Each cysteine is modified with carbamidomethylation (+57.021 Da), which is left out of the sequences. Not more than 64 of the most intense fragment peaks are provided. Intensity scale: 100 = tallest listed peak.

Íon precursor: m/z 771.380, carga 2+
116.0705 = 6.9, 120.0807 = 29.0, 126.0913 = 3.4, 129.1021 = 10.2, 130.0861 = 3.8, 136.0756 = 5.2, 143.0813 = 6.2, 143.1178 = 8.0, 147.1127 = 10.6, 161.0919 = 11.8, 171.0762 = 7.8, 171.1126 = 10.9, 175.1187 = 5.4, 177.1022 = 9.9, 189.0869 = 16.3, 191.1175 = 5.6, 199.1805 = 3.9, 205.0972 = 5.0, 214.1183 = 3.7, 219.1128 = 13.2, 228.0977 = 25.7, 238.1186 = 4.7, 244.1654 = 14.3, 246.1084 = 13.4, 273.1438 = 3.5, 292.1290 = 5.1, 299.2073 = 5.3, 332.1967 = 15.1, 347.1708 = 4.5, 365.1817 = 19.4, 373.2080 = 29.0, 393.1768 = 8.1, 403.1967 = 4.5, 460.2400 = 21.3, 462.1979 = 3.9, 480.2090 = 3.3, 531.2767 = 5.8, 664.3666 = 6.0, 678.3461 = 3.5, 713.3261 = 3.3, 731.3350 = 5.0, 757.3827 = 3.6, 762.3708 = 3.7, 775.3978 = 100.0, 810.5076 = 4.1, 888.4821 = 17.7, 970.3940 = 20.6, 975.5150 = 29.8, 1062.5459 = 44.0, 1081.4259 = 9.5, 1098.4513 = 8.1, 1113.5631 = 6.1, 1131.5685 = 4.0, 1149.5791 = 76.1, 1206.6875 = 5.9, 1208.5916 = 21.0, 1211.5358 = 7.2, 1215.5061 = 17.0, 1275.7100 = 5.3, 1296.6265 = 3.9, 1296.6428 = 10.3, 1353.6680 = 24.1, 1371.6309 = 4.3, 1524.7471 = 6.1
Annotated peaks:
mz,ion
775.3978,y7
1149.5791,y11
1062.5459,y10
975.5150,y9
120.0807,imm(F)
373.2080,y3
228.0977,b3-H2O
1353.6680,y13
460.2400,y4
365.1817,a4
888.4821,y8
189.0869,b2
246.1084,b3
219.1128,internal FA
161.0919,a2
147.1127,y1
1296.6428,y12
129.1021,y1-H2O
177.1022,internal GF-CO
393.1768,b4
171.0762,b2-H2O
531.2767,y5
191.1175,internal FA-CO
292.1290,internal GFS
205.0972,internal GF
403.1967,internal PFAS
1131.5685,y11-H2O
462.1979,b5-H2O
130.0861,y1-NH3
762.3708,prec-H2O(2+)
757.3827,y7-H2O
678.3461,y6
480.2090,b5
ID: STGFSSSLPFASPEK
Probability: 0.99
PTMs: none
Calculated monoisotopic mass: 1540.7409 Da
Bonds covered: 12 of 14
Residues the ladder does not order: S1-T2, P13-E14

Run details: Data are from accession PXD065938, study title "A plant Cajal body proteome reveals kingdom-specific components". Organism of origin: Nicotiana benthamiana. Peptides were generated by digestion with trypsin. Processing: isotope clusters collapsed and converted to charge 1; other peaks left as measured.